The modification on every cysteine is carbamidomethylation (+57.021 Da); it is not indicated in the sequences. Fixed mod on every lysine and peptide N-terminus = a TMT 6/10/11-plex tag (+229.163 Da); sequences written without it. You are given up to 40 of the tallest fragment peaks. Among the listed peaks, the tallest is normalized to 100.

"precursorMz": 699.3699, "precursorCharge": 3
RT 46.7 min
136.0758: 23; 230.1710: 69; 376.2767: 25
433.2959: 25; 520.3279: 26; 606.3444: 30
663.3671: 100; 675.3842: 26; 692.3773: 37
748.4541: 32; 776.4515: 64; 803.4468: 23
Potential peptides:
#1 TFQGILESNNAGDSGK [fairly confident]
Backbone bonds with an ion: 7 of 15
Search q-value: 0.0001
Organism: Danio rerio
Observed mass: 2095.088 Da
Order not fixed by the main ion series: T1-Q3, L6-A11, G12-D13
Marked peaks:
376.2767  y1
433.2959  y2
520.3279  y3
692.3773  y5
606.3444  b3
663.3671  b4
776.4515  b5
748.4541  a5
230.1710  cleaved tag

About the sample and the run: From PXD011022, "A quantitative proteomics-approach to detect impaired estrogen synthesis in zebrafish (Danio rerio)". The sample derives from Danio rerio. Recorded for this sample: material: liver; time: 21 days exposure. Peptides were produced with trypsin as the protease. The data come from Q Exactive.